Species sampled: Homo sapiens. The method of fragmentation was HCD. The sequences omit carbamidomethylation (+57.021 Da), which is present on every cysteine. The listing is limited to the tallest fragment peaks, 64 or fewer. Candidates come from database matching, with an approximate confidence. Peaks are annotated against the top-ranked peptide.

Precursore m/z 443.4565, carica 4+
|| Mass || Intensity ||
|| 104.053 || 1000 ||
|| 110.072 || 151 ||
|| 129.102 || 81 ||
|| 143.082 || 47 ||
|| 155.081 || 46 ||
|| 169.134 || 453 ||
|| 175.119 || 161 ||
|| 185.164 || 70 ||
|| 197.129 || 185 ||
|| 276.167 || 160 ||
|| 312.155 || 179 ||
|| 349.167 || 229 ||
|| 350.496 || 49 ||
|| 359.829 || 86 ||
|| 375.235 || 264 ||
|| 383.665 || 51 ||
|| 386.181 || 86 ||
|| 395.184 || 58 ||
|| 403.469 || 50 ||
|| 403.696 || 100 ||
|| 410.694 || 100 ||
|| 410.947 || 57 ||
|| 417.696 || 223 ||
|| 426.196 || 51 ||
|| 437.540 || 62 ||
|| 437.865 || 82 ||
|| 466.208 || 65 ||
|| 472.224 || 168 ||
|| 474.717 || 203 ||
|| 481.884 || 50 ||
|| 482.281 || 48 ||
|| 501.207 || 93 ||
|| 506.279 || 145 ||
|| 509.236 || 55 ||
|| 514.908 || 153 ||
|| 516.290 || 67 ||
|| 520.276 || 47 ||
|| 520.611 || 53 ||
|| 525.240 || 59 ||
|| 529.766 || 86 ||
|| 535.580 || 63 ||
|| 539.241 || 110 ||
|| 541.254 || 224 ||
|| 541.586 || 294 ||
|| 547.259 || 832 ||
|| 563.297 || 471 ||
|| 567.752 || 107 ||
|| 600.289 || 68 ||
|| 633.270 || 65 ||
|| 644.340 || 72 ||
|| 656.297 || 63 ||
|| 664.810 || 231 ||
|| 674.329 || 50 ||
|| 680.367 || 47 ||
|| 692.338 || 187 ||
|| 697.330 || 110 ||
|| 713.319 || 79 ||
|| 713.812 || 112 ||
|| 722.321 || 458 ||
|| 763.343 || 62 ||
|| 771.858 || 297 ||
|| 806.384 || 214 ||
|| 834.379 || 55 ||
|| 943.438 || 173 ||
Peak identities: [(104.05, "imm. M"), (547.26, "y14^3"), (563.30, "y5"), (722.32, "y12^2"), (169.13, "internal PV-CO"), (771.86, "y13^2"), (375.24, "y3"), (664.81, "y11^2"), (806.38, "y7"), (692.34, "y6"), (197.13, "internal PV"), (312.16, "internal PVD"), (943.44, "y8"), (472.22, "y8^2"), (175.12, "y1"), (276.17, "y2"), (514.91, "y13^3"), (110.07, "imm. H"), (506.28, "y4"), (713.81, "y12-NH3^2"), (697.33, "internal PVDN(deam)RN"), (403.70, "y7^2"), (410.69, "y14^4"), (501.21, "internal DN(deam)RN"), (386.18, "internal N(deam)RN"), (713.32, "y12-H2O^2"), (633.27, "b11^2"), (656.30, "y11-NH3^2"), (763.34, "y13-NH3^2"), (395.18, "y7-NH3^2"), (410.95, "y14^4 isotope"), (674.33, "y6-H2O"), (481.88, "y12^3")]
What it could be:
* MPVDN(deam)RNHNEGMVTR: 55%
* MPVDNRN(deam)HNEGMVTR: 40%
The doubt is over which residue is modified.
From protein: Secretogranin-1 (CHGB, P05060)
Neutral mass: 1769.797 Da